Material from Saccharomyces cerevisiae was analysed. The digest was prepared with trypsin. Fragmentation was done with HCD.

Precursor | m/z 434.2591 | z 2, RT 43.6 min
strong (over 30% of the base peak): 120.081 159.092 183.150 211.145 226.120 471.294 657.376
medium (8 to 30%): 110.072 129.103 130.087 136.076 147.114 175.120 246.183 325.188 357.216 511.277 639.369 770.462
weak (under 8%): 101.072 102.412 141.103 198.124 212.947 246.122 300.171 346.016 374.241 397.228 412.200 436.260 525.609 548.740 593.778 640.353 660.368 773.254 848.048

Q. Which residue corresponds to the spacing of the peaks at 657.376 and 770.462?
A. gap=113.086; residue=leucine or isoleucine (L/I); residue mass=113.084

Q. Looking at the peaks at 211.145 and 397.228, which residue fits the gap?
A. Subtraction gives 186.083, which matches the residue mass of tryptophan (W) (186.079).

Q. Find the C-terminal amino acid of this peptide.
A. That is lysine (K).

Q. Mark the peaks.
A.
m/z 101.072: immonium Q
m/z 129.103: y1-H2O
m/z 130.087: y1-NH3
m/z 147.114: y1
m/z 159.092: immonium W
m/z 183.150: a2
m/z 198.124: PQ-CO internal
m/z 211.145: b2
m/z 226.120: PQ internal
m/z 246.183: y2
m/z 300.171: LW internal
m/z 325.188: PQV internal
m/z 357.216: y3-NH3
m/z 374.241: y3
m/z 397.228: b3
m/z 412.200: WPQ internal
m/z 471.294: y4
m/z 640.353: y5-NH3
m/z 657.376: y5
m/z 770.462: y6

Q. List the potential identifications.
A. PLWPQVK
Chance of being right: 0.99

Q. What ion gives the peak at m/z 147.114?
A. m/z 147.114 is identified as y1, representing the last residue (K), charge 1+.